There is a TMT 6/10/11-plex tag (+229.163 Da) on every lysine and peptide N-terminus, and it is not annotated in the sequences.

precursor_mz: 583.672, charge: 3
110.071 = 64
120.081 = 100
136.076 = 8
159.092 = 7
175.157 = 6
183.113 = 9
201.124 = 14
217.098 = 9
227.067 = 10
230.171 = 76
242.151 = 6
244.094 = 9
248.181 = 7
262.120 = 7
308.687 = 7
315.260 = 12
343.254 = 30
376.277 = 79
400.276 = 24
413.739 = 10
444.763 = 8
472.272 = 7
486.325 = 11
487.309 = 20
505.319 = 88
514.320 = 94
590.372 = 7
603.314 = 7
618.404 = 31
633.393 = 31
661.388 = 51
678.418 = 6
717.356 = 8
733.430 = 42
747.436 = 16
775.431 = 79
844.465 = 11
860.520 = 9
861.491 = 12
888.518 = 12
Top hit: LGNFNLQDIEK
Estimated confidence: very strong, 99%
Modified residues: only the fixed ones
Theoretical neutral mass: 1747.9874 Da
Matched intensity: 81%
Bond coverage: 10 of 10
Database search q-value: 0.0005
Protein's organism: Homo sapiens
Residues whose order the peaks leave open: none
Identified fragments: 376.277 = y1 | 505.319 = y2 | 618.404 = y3 | 733.430 = y4 | 861.491 = y5 | 343.254 = b1 | 400.276 = b2 | 514.320 = b3 | 661.388 = b4 | 775.431 = b5 | 888.518 = b6 | 487.309 = y2-H2O | 844.465 = y5-NH3 | 315.260 = a1 | 486.325 = a3 | 633.393 = a4 | 747.436 = a5 | 860.520 = a6 | 242.151 = int. LQ | 244.094 = int. QD | 262.120 = int. NF | 120.081 = imm(F) | 230.171 = cleaved tag

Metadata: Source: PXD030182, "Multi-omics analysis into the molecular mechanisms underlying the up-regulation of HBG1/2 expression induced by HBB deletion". In terms of species, the sample is from Homo sapiens. The sample: strain: HUDEP2; material: cells; mixed conditions: wild type and HBB knockout. Proteolysis: trypsin. For these measurements the instrument was LTQ Orbitrap and fragmentation was done by HCD.